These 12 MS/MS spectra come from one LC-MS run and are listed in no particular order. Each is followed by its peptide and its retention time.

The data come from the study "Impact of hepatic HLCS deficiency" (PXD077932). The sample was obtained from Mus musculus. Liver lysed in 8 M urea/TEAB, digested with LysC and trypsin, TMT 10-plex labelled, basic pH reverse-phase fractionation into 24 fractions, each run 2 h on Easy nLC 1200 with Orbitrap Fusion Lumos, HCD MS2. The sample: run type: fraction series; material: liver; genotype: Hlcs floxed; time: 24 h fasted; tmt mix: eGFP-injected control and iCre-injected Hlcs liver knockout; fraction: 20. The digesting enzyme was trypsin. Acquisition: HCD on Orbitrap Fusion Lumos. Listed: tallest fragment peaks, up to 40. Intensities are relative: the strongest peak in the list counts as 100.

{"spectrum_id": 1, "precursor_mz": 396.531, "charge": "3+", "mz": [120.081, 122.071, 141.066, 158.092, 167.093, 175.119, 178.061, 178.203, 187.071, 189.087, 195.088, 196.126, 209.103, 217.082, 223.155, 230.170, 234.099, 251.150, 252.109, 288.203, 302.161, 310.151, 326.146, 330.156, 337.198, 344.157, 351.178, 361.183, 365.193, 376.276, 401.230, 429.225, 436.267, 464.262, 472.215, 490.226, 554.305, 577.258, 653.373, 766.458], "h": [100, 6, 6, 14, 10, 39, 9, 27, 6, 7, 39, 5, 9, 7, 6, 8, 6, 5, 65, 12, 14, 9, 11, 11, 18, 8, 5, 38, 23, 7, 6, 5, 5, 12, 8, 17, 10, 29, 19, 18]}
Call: GHGIVFSEGER, near certain, 99%
What each peak is: 120.081 [Imm-F], 252.109 [b3], 195.088 [b2], 175.119 [y1], 361.183 [y3], 577.258 [y5], 365.193 [b4], 337.198 [a4], 490.226 [y4], 158.092 [y1-NH3], 464.262 [b5], 167.093 [a2], 472.215 [y4-H2O], 344.157 [y3-NH3], 189.087 [SE-CO internal], 217.082 [SE internal], 187.071 [EG internal], 234.099 [b3-H2O], 436.267 [a5]
Eluted at 28.8 min

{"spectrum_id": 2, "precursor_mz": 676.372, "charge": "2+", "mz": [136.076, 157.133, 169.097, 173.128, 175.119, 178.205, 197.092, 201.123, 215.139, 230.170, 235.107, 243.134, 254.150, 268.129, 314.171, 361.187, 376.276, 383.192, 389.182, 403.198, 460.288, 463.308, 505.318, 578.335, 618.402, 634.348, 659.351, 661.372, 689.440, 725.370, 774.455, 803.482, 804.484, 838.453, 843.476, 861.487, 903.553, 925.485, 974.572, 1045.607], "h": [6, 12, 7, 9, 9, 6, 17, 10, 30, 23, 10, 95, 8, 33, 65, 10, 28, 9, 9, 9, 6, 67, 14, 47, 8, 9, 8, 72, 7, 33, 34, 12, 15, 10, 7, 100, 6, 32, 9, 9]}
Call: LEAISIM[+15.9949]DSK[+229.1629], near certain, 99%
What each peak is: 861.487 [y6-CH4SO], 243.134 [b2], 661.372 [y4-CH4SO], 463.308 [y2], 314.171 [b3], 578.335 [y3], 774.455 [y5-CH4SO], 725.370 [y4], 925.485 [y6], 215.139 [a2], 376.276 [y1], 230.170 [cleaved tag], 838.453 [y5], 201.123 [IS internal], 173.128 [IS-CO internal], 974.572 [y7-CH4SO], 1045.607 [y8-CH4SO]
Eluted at 48.6 min

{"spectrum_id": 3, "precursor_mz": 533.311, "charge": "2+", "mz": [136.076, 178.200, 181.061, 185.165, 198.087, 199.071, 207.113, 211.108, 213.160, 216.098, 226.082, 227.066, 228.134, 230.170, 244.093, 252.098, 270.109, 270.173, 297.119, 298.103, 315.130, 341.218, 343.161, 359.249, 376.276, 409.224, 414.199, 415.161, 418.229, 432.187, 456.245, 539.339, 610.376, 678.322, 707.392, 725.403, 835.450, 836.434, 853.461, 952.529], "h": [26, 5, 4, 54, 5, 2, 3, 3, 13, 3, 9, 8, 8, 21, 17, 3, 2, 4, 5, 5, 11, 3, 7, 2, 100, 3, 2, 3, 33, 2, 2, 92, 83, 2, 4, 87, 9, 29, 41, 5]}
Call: IVQDAYK[+229.1629], near certain, 99%
What each peak is: 376.276 [y1], 539.339 [y2], 725.403 [y4], 610.376 [y3], 185.165 [a2], 853.461 [y5], 418.229 [y5-H2O++], 836.434 [y5-NH3], 136.076 [Imm-Y], 230.170 [cleaved tag], 244.093 [QD internal], 213.160 [b2], 315.130 [QDA internal], 835.450 [y5-H2O], 228.134 [VQ internal], 343.161 [VQD internal], 952.529 [y6], 707.392 [y4-H2O], 341.218 [b3], 216.098 [QD-CO internal], 456.245 [b4], 359.249 [y1-NH3], 414.199 [VQDA internal]
Eluted at 28.1 min

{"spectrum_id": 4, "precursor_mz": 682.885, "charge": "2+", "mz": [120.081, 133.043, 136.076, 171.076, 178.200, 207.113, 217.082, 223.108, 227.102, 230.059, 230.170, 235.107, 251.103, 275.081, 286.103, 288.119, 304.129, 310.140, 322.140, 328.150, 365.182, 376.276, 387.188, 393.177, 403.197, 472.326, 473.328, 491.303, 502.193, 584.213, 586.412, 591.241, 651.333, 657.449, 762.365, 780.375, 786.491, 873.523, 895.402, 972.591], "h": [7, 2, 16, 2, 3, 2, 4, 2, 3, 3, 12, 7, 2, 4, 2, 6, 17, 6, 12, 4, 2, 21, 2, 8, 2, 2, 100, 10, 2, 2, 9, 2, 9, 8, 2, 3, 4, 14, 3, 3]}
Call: ASYAVSEAIPK[+229.1629], near certain, 99%
What each peak is: 473.328 [y2], 376.276 [y1], 304.129 [b3-H2O], 136.076 [Imm-Y], 873.523 [y6], 230.170 [cleaved tag], 322.140 [b3], 586.412 [y3], 393.177 [b4], 657.449 [y4], 235.107 [YA internal], 288.119 [SEA internal], 786.491 [y5], 217.082 [SE internal], 972.591 [y7], 365.182 [a4], 223.108 [SY-CO internal], 387.188 [AVSE internal], 251.103 [SY internal], 207.113 [YA-CO internal]
Eluted at 48.0 min

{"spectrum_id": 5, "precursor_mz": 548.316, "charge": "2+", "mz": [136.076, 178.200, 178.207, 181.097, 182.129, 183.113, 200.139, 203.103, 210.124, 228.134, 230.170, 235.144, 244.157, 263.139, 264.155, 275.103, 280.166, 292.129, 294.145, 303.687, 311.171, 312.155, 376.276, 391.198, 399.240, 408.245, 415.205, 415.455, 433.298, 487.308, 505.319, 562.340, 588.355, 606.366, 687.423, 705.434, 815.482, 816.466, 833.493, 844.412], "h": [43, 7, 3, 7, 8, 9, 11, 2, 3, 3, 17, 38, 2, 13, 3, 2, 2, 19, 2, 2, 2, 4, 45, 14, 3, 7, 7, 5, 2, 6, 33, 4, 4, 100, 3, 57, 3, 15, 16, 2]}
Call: VYQVTEK[+229.1629], near certain, 99%
What each peak is: 606.366 [y3], 705.434 [y4], 376.276 [y1], 136.076 [Imm-Y], 235.144 [a2], 505.319 [y2], 292.129 [YQ internal], 230.170 [cleaved tag], 833.493 [y5], 816.466 [y5-NH3], 391.198 [b3], 263.139 [b2], 200.139 [QV-CO internal], 408.245 [y5-H2O++], 487.308 [y2-H2O], 588.355 [y3-H2O], 228.134 [QV internal], 687.423 [y4-H2O], 815.482 [y5-H2O]
Eluted at 29.3 min

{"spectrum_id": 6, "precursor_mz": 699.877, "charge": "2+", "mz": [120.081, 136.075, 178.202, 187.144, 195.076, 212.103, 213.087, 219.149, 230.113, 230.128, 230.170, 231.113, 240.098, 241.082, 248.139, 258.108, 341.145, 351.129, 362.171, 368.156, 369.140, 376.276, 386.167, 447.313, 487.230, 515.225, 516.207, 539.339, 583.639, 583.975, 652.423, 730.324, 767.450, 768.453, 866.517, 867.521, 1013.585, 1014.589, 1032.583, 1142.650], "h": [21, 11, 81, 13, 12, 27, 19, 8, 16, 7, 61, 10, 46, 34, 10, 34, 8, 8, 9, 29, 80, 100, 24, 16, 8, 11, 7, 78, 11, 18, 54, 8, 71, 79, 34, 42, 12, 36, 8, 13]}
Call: QEQFVDLYK[+229.1629], near certain, 99%
What each peak is: 376.276 [y1], 369.140 [b3-NH3], 539.339 [y2], 767.450 [y4], 230.170 [cleaved tag], 652.423 [y3], 240.098 [b2-H2O], 866.517 [y5], 241.082 [b2-NH3], 258.108 [b2], 368.156 [b3-H2O], 386.167 [b3], 120.081 [Imm-F], 230.113 [a2], 1013.585 [y6], 136.075 [Imm-Y], 515.225 [b4-H2O], 362.171 [FVD internal], 516.207 [b4-NH3]
Eluted at 57.3 min

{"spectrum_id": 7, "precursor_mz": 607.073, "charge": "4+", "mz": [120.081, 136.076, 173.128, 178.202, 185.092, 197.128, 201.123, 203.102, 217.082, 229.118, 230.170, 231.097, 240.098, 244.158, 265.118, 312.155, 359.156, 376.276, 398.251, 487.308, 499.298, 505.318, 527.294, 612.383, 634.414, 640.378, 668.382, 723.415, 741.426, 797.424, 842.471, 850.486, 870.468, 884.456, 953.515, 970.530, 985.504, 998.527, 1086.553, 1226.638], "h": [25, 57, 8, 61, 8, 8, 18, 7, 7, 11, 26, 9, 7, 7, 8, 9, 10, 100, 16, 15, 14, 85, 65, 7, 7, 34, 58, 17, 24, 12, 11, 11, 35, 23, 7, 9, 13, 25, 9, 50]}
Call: RIQEITEQLDITTSEYEK[+229.1629], near certain, 99%
What each peak is: 376.276 [y1], 505.318 [y2], 527.294 [b4], 668.382 [y3], 136.076 [Imm-Y], 1226.638 [b10], 870.468 [b7], 640.378 [b5], 230.170 [cleaved tag], 998.527 [b8], 741.426 [b6], 884.456 [y5], 201.123 [LD-CO internal], 723.415 [b6-H2O], 398.251 [b3], 487.308 [y2-H2O], 499.298 [a4], 985.504 [y6], 797.424 [y4], 842.471 [a7], 229.118 [LD internal], 359.156 [TEQ internal], 1086.553 [y7], 970.530 [a8], 231.097 [TE internal], 185.092 [TT-H2O internal], 612.383 [a5], 217.082 [SE internal], 203.102 [TT internal], 244.158 [y2-H2O++]
Eluted at 62.8 min

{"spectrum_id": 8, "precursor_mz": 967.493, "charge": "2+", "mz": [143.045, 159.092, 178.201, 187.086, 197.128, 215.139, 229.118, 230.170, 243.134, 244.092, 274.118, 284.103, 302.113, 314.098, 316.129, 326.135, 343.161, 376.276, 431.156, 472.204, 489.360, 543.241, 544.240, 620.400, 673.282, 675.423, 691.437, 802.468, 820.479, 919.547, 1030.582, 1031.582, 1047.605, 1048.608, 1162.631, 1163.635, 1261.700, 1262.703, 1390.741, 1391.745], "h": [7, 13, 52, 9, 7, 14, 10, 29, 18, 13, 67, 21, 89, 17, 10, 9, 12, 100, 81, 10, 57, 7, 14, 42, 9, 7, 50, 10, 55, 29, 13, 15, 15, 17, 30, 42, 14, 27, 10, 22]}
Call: DWEIEVDQVEAMIK[+229.1629], near certain, 99%
What each peak is: 376.276 [y1], 302.113 [b2], 431.156 [b3], 274.118 [a2], 489.360 [y2], 820.479 [y5], 691.437 [y4], 1163.635 [y8 M+1], 620.400 [y3], 1162.631 [y8], 919.547 [y6], 230.170 [cleaved tag], 284.103 [b2-H2O], 243.134 [EI internal], 1048.608 [y7 M+1], 1031.582 [y7-NH3 M+1], 1047.605 [y7], 215.139 [EI-CO internal], 544.240 [b4], 1261.700 [y9], 1030.582 [y7-NH3], 244.092 [DQ internal], 159.092 [Imm-W], 343.161 [VDQ internal], 316.129 [WE internal], 802.468 [y5-H2O], 1390.741 [y10], 229.118 [EV internal], 472.204 [EVDQ internal], 673.282 [b5]
Eluted at 77.8 min

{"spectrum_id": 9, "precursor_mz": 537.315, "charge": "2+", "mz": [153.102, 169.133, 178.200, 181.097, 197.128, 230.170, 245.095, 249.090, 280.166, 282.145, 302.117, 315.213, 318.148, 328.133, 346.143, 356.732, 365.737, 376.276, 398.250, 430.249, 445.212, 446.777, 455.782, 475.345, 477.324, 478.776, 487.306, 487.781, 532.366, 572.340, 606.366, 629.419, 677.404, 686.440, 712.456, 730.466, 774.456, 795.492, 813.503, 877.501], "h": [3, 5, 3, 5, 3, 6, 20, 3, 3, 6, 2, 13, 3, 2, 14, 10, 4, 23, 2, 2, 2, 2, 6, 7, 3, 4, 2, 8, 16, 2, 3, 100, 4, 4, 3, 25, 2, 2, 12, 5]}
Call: VPM[+15.9949]TPGVK[+229.1629], near certain, 99%
What each peak is: 629.419 [y4], 730.466 [y5], 376.276 [y1], 245.095 [PM[+15.9949] internal], 532.366 [y3], 346.143 [PM[+15.9949]T internal], 315.213 [y4++], 813.503 [y6-CH4SO], 356.732 [y5-H2O++], 487.781 [y7++], 475.345 [y2], 455.782 [y7-CH4SO++], 230.170 [cleaved tag], 169.133 [a2], 877.501 [y6], 478.776 [y7-H2O++], 365.737 [y5++], 197.128 [b2], 712.456 [y5-H2O], 249.090 [M[+15.9949]T internal], 280.166 [b3-CH4SO], 445.212 [b4], 430.249 [y6-H2O++], 328.133 [PM[+15.9949]T-H2O internal]
Eluted at 27.9 min

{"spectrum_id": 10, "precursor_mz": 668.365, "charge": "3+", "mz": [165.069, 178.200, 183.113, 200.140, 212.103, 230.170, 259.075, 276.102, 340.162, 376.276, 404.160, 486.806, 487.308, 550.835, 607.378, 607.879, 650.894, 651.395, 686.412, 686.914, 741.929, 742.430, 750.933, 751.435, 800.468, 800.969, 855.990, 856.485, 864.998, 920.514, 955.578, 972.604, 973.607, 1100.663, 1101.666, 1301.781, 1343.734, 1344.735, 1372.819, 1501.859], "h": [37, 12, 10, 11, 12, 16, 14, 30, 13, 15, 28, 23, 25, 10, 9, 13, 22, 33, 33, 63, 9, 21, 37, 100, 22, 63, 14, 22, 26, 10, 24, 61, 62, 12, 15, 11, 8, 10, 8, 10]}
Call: M[+15.9949]QQVEASLQPETLRK[+229.1629], near certain, 99%
What each peak is: 973.607 [y6 M+1], 972.604 [y6], 750.933 [y11++], 651.395 [y9++ M+1], 686.412 [y10++], 276.102 [b2], 404.160 [b3], 487.308 [y6++ M+1], 955.578 [y6-NH3], 486.806 [y6++], 650.894 [y9++], 800.468 [y12++], 856.485 [y13-NH3++ M+1], 230.170 [cleaved tag], 1101.666 [y7 M+1], 376.276 [y1], 259.075 [b2-NH3], 855.990 [y13-NH3++], 340.162 [b3-CH4SO], 1100.663 [y7], 212.103 [b2-CH4SO], 550.835 [y7++], 741.929 [y11-H2O++], 607.378 [y8++]
Eluted at 42.9 min

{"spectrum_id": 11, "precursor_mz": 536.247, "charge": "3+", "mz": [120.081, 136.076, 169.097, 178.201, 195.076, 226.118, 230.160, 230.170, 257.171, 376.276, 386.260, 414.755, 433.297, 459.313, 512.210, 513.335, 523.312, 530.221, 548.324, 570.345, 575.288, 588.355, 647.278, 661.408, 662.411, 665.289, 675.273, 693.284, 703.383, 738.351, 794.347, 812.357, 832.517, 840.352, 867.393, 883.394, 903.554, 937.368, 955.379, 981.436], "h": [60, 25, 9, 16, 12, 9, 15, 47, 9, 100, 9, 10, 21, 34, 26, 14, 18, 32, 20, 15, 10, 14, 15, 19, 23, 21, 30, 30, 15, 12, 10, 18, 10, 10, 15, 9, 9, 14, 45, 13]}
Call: EERDYFDEM[+15.9949]K[+229.1629], near certain, 99%
What each peak is: 376.276 [y1], 120.081 [Imm-F], 230.170 [cleaved tag], 955.379 [b7], 459.313 [y2-CH4SO], 530.221 [b4], 693.284 [b5], 675.273 [b5-H2O], 512.210 [b4-H2O], 136.076 [Imm-Y], 665.289 [a5], 523.312 [y2], 812.357 [a6], 703.383 [y4-CH4SO], 937.368 [b7-H2O], 588.355 [y3-CH4SO], 840.352 [b6]
Eluted at 39.2 min

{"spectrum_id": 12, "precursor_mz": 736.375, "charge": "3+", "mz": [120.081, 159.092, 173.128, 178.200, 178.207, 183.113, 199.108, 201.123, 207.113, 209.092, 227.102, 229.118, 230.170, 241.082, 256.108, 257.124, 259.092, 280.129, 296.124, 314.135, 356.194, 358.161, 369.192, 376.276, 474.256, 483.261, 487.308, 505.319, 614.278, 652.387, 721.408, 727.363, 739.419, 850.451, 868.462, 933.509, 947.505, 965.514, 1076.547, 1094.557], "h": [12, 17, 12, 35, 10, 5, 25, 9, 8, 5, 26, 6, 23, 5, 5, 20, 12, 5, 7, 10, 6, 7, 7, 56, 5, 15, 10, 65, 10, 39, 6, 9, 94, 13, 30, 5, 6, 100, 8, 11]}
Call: GAQVEEIWSLEPESFEK[+229.1629], near certain, 99%
What each peak is: 965.514 [y6], 739.419 [y4], 505.319 [y2], 376.276 [y1], 652.387 [y3], 868.462 [y5], 227.102 [EP internal], 199.108 [EP-CO internal], 230.170 [cleaved tag], 257.124 [b3], 159.092 [Imm-W], 483.261 [y6++], 850.451 [y5-H2O], 259.092 [EE internal], 120.081 [Imm-F], 173.128 [SL-CO internal], 1094.557 [y7], 314.135 [PES internal], 614.278 [b6], 487.308 [y2-H2O], 201.123 [SL internal], 727.363 [b7], 1076.547 [y7-H2O], 296.124 [PES-H2O internal], 358.161 [VEE internal], 229.118 [VE internal], 947.505 [y6-H2O], 356.194 [b4], 721.408 [y4-H2O], 474.256 [y6-H2O++], 183.113 [SL-H2O internal], 209.092 [EP-H2O internal], 241.082 [EE-H2O internal]
Eluted at 68.8 min